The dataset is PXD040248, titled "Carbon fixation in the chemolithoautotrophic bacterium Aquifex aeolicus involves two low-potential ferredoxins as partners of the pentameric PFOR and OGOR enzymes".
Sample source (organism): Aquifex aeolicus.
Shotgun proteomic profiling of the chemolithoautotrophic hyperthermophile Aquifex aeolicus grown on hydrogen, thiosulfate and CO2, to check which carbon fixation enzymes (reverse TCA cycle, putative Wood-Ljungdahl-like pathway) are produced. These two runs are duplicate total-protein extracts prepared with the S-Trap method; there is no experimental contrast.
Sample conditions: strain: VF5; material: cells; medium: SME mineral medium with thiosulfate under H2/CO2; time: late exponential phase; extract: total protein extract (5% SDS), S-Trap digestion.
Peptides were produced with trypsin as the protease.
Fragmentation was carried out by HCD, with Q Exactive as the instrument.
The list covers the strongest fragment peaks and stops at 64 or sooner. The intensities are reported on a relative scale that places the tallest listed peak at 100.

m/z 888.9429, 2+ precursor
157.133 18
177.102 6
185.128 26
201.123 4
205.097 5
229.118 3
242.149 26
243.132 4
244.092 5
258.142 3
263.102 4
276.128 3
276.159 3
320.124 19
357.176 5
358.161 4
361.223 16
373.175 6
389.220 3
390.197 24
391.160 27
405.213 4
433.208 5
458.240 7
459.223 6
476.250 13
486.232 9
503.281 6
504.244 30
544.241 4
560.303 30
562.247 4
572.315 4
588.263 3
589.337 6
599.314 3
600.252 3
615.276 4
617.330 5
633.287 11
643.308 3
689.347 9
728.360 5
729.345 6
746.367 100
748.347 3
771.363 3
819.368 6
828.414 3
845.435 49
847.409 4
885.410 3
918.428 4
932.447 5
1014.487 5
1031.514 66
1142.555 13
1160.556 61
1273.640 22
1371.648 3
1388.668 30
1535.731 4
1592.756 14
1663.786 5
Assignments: y2 +EK 276.159, y3 +N 390.197, y4 +I 503.281, y5 +G 560.303, y6 +E 689.347, y8 +VG 845.435, y10 +EW 1160.556, y11 +I 1273.640, y12 +D 1388.668, y13 +F 1535.731, y14 +G 1592.756, y15 +A 1663.786, b2 +IA 185.128, b3 +G 242.149, b4 +F 389.220, b5 +D 504.244, b6 +I 617.330, b7 +E 746.367, b8 +W 932.447, b9 +V 1031.514, y2-18 258.142, y3-17 373.175, y7-17 729.345, y8-17 828.414, y9-17 1014.487, y10-18 1142.555, y12-17 1371.648, b5-18 486.232, b6-18 599.314, b7-18 728.360, a2 157.133, a4 361.223, a5 476.250, a6 589.337, internal GF-28 177.102, internal DI-28 201.123, internal GF 205.097, internal DI 229.118, internal IE 243.132, internal NE 244.092, internal FD 263.102, internal GFD 320.124, internal INE 357.176, internal DIE 358.161, internal AGFD 391.160, internal GFDI 433.208, internal DIEW 544.241
Putative IDs: {"IAGFDIEWVGEGINEK": "99%"}
Formula: C81H121N19O26 | Error: -1.0 ppm | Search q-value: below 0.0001 | Source protein: GDP-mannose 4,6-dehydratase (rfbD, O67175) | Observed mass: 1775.871 Da | Order taken from the database: E15-K16